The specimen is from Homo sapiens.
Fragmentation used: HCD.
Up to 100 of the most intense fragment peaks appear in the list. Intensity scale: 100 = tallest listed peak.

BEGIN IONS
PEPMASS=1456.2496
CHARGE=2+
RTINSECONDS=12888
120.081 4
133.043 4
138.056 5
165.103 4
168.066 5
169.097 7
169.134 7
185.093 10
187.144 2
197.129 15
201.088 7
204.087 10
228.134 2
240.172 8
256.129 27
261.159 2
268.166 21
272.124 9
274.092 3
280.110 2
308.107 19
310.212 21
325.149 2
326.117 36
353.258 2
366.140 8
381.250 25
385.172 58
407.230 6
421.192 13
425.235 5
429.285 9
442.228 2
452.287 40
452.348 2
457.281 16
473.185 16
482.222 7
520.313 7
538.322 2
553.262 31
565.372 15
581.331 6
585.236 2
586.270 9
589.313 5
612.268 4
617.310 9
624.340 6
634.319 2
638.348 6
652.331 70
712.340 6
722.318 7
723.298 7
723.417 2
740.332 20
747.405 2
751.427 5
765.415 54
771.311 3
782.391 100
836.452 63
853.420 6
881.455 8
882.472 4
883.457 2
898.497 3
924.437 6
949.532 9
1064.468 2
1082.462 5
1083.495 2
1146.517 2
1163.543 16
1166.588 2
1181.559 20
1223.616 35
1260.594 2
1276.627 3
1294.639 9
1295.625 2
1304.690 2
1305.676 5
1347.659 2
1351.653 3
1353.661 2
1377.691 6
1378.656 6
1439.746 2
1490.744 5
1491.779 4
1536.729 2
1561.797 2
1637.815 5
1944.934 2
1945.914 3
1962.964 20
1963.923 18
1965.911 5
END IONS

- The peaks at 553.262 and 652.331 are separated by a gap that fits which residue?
  The residue matching the gap of 99.069 is valine (V), residue mass 99.068.

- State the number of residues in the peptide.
  It has 31 residues.

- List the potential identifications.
  [Acetyl]-AAAEPAVLALPNSGAGGAGAPSGTVPVLFC[Carbamidomethyl]F
Confidence: 90%

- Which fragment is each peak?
  y2 326.117
y3 473.185
y4 586.270
y6 782.391
y7 881.455
y11 1223.616
y12 1294.639
b2 185.093
b3 256.129
b4 385.172
b5 482.222
b6 553.262
b7 652.331
b8 765.415
b9 836.452
b10 949.532
b14 1304.690
y2-H2O 308.107
y12-H2O 1276.627
y21-H2O 1944.934
y21-NH3 1945.914
b7-H2O 634.319
b8-H2O 747.405
a3 228.134
a7 624.340
int. PA 169.097
int. VP-CO 169.134
int. VP 197.129
int. AE 201.088
int. LF 261.159
int. PAV 268.166
int. AAE 272.124
int. PVL 310.212
int. PAVL 381.250
int. LFC[Carbamidomethyl] 421.192
int. PSGTV 442.228
int. PAVLA 452.287
int. PVLF 457.281
int. PAVLAL 565.372
int. PVLFC[Carbamidomethyl] 617.310
imm F 120.081
imm C(cam) 133.043

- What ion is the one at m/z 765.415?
  That peak, m/z 765.415, is b8: the first 8 residues (AAAEPAVL), charge 1+.